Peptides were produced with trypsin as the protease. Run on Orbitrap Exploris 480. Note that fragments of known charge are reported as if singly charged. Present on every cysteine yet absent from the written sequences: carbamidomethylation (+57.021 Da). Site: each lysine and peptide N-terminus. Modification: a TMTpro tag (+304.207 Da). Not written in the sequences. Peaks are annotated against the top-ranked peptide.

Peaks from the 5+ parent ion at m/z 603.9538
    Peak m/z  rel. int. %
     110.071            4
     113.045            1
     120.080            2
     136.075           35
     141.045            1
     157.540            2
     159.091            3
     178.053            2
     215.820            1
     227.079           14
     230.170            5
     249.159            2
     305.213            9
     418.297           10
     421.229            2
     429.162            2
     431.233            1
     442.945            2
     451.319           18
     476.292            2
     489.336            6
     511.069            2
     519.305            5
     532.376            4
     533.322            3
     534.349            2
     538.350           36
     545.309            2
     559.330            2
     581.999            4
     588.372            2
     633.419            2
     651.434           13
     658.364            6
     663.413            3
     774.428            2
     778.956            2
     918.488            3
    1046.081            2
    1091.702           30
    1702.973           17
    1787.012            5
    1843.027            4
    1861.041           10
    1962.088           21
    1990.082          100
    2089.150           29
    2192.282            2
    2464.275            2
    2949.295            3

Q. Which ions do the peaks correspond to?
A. {"110.071": "immonium H", "120.080": "immonium F", "136.075": "immonium Y", "305.213": "intact tag", "451.319": "y1", "476.292": "b8+++", "519.305": "b9+++", "538.350": "y2", "633.419": "y3-H2O", "651.434": "y3", "663.413": "b7++", "1091.702": "b5", "1702.973": "b10", "1843.027": "b12-H2O", "1861.041": "b12", "1962.088": "a13", "1990.082": "b13", "2089.150": "b14"}

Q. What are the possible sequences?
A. PGSIKPHTEFTGEVYILSK
Conf.: 99%
Other candidates: none close

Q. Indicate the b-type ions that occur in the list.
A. b5, b7, b8, b9, b10, b12, b13 and b14.

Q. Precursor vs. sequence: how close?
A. The theoretical m/z is 603.9525, which gives an error of +2.1 ppm.

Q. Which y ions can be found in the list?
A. y1, y2 and y3.

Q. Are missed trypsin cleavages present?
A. No missed sites.